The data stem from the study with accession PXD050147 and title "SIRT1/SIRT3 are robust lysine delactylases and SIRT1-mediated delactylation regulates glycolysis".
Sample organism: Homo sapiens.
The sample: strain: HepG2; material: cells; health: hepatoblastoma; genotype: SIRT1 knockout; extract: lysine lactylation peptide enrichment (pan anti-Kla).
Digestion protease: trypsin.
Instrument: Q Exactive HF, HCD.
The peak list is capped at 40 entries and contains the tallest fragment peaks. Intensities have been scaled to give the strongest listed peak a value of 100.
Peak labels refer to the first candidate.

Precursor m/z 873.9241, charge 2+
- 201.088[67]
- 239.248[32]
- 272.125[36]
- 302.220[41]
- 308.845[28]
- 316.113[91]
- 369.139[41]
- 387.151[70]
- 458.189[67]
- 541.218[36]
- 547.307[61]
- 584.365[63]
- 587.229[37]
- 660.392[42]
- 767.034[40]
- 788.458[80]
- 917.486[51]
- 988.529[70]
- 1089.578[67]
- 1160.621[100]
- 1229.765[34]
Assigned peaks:
201.088 internal AE
272.125 internal AEA
316.113 b3
369.139 b4-H2O
387.151 b4
458.189 b5
547.307 y4
587.229 b6
660.392 y5
788.458 y7
917.486 y8
988.529 y9
1089.578 y10
1160.621 y11
Rank 1: DAEAAEATAEGALK[Lactyl]AEK
Match confidence: 0.75
Other possibilities: other (prob. 0.25)
Measured neutral mass: 1745.834 Da